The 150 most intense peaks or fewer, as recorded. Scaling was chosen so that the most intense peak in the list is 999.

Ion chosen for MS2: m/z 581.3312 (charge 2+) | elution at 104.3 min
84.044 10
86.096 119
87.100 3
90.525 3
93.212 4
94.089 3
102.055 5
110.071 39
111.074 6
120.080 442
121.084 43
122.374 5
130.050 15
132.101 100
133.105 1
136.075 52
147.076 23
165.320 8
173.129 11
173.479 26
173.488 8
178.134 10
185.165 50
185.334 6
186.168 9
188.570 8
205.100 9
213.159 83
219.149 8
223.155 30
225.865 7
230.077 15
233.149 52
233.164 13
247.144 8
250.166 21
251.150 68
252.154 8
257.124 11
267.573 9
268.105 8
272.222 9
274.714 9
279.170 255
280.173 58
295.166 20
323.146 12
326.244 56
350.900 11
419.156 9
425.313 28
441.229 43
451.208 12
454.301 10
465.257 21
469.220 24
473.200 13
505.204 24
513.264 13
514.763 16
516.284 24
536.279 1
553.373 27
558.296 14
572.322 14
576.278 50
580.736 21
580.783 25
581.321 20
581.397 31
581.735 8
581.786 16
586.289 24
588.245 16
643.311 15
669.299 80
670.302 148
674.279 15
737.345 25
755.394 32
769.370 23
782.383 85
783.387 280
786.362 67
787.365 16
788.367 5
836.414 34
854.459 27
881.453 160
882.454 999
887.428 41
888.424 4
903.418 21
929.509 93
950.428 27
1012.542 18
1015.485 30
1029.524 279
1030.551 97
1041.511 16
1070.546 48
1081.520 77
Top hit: VLLVGADNFTL
How sure: 99%
Error: +3.2 ppm | Share of listed intensity explained: 26% | Protein: Large ribosomal subunit protein bL21m (MRPL21, Q7Z2W9) | Protein positions: 133-143 | Species: Homo sapiens
Annotated peaks:
132.101,y1
233.149,y2
737.345,y7
836.414,y8
213.159,b2
326.244,b3
425.313,b4
553.373,b6
929.509,b9
1030.551,b10
1012.542,b10-18
185.165,a2
572.322,prec-18^2
86.096,imm L/I
120.080,imm F
87.100,imm L/I M+1
121.084,imm F M+1
133.105,y1 M+1
186.168,a2 M+1

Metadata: Sample from Homo sapiens. Sample details: run type: fraction series; strain: SK-N-MC expressing HLA-A*02:01; material: cells; health: Ewing sarcoma; treatment: untreated; extract: HLA class I peptides (bb7.2 immunoprecipitation); fraction: 6. Peptides analyzed as is, no protease digest. The experiment used Orbitrap Fusion as its mass spectrometer.